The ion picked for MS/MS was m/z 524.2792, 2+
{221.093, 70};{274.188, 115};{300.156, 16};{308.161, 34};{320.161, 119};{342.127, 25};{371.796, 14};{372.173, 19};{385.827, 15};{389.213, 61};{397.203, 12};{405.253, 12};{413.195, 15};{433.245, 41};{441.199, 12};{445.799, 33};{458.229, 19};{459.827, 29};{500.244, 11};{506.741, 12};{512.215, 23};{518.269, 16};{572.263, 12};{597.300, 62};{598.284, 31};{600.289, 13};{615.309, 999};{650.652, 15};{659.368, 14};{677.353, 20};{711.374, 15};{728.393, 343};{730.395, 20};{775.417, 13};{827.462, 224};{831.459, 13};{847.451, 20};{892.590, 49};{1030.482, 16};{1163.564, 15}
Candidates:
- GYVIPEDVR, very strong
Modifications: none
Chemical formula: C47H74N12O15
Error: +4.0 ppm
Share of listed intensity explained: 83%
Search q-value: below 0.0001
Precursor neutral mass: 1046.544 Da
Order not fixed by the main ion series: G1-Y2, P5-E6, V8-R9
Peak annotations: b2 = 221.093, y2 = 274.188, y5²⁺ = 308.161, b3 = 320.161, int(PED) = 342.127, y3 = 389.213, a4 = 405.253, b4 = 433.245, int(PEDV) = 441.199, y4-H2O = 500.244, y5-H2O = 597.300, y5-NH3 = 598.284, y5 = 615.309, y6-NH3 = 711.374, y6 = 728.393, y7 = 827.462

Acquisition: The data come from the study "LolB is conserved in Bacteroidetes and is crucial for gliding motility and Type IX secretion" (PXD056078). Sample organism: Flavobacterium johnsoniae. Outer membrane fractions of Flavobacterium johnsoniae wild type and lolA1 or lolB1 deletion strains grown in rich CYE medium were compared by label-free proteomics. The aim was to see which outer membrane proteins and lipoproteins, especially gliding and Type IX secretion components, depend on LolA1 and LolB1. The protease used was trypsin. Measurements were performed with timsTOF Pro as the instrument.